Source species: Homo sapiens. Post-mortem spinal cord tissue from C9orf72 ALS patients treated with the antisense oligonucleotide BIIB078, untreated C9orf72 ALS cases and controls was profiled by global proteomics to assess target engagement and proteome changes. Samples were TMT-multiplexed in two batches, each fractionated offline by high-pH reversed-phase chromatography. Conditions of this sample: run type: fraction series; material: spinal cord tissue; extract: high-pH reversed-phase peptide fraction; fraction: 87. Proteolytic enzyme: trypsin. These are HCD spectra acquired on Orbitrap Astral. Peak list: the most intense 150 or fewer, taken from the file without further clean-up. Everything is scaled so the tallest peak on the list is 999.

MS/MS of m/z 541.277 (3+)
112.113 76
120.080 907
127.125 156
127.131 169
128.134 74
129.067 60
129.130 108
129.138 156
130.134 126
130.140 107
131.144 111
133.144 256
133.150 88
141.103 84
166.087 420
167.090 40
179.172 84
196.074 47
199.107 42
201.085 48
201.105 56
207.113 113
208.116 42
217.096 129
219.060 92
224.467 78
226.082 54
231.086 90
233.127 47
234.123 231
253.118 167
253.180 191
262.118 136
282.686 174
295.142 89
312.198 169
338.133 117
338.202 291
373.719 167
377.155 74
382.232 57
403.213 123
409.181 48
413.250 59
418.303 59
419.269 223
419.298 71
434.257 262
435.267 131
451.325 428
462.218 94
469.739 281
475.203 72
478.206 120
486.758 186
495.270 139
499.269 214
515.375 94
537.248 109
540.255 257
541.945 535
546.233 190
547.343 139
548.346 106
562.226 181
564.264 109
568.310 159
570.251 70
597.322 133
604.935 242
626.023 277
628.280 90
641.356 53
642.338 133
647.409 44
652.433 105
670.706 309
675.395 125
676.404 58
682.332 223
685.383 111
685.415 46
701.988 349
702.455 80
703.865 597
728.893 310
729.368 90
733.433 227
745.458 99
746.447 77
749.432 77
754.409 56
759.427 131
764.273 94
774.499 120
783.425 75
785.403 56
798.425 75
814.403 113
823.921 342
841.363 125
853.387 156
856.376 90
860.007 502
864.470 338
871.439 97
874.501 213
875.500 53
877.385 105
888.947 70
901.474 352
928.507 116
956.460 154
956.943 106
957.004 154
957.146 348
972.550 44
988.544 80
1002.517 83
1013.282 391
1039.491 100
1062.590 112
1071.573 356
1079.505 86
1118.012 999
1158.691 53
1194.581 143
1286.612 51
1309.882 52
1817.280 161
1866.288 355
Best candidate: (+304.21)-EIQAQNFFSSF, 90%
Molecular formula: C69[13C]7H109N15[15N]2O22; Calculated mass: 1620.8109 Da; Explained intensity: 19%; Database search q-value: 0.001; Protein match: N-acetyl-D-glucosamine kinase (NAGK, Q9UJ70); Position in protein: 292-302; Protein's organism: Homo sapiens
Identified fragments: y1 (166.09); y2 (253.12); b1 (434.26); b2 (547.34); b3 (675.40); b4 (746.45); b5 (874.50); b6 (988.54); a3 (647.41); imm(F) (120.08); reporter ion (127.13); reporter ion (127.13); reporter ion (128.13); reporter ion (129.13); reporter ion (129.14); reporter ion (130.13); reporter ion (130.14); reporter ion (131.14); reporter ion (133.14); reporter ion (133.15); y1 iso1 (167.09); b3 iso1 (676.40); b5 iso1 (875.50)